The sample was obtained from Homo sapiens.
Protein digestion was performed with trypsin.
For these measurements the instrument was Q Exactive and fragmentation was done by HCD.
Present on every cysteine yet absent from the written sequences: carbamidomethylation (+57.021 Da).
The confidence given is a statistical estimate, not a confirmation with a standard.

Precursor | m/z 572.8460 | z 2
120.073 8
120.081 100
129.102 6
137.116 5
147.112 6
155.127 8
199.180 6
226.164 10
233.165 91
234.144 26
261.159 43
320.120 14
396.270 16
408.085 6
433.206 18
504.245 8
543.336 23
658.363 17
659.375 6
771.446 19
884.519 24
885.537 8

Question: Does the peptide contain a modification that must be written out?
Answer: No, none.

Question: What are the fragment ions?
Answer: 120.081 (immonium F), 129.102 (y1-H2O), 147.112 (y1), 233.165 (a2), 261.159 (b2), 658.363 (y6), 771.446 (y7)

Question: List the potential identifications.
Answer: {"FILLRSPGNK": "good"}

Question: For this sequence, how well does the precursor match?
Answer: Expected m/z 572.8455; deviation +0.9 ppm.